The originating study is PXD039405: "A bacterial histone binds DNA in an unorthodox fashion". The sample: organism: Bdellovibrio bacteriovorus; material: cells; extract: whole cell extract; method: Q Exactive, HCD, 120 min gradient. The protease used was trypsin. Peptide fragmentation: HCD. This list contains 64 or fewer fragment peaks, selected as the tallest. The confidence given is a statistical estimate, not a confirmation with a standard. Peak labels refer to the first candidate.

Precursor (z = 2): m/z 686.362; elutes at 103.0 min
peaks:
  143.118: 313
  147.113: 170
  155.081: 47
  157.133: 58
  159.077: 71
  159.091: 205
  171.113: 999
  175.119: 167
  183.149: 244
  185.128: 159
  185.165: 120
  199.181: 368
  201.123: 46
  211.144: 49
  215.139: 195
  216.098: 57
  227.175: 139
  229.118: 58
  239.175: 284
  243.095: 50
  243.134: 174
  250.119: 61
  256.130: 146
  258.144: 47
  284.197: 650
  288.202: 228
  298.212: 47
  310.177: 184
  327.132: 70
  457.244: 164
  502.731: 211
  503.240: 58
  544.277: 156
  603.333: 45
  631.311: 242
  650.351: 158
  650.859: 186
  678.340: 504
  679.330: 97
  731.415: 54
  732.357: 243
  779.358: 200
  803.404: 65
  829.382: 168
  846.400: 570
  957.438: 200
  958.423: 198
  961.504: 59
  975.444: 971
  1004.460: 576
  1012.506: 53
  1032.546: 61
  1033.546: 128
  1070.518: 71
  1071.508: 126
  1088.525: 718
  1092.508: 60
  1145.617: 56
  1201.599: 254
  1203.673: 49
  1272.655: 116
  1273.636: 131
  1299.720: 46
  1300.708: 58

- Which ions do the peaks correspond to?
  y1 +K at 147.113; y2 +Y at 310.177; y3 +F at 457.244; y4 +S at 544.277; y5 +S at 631.311; y6 +T at 732.357; y7 +N at 846.400; y8 +E at 975.444; y9 +L at 1088.525; y11 +AL at 1272.655; b2 +VA at 171.113; b3 +L at 284.197; y7-NH3 at 829.382; y8-H2O at 957.438; y8-NH3 at 958.423; y9-H2O at 1070.518; y9-NH3 at 1071.508; a2 at 143.118; internal-AL-CO at 157.133; internal-AL at 185.128; internal-LL-CO at 199.181; internal-LE-CO at 215.139; internal-NT at 216.098; internal-LL at 227.175; internal-LE at 243.134; internal-ALL at 298.212

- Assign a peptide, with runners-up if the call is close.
  VALLENTSSFYK, 99%

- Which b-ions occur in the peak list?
  b2 and b3.

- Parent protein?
  Uncharacterized protein (B9G79_16365, A0A1Z3NC31, Bdellovibrio bacteriovorus), residues 149 to 160.

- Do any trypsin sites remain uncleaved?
  Missed sites: 0.

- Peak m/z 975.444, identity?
  mz=975.444; ion=y8; description=the last 8 residues (ENTSSFYK), charge 1+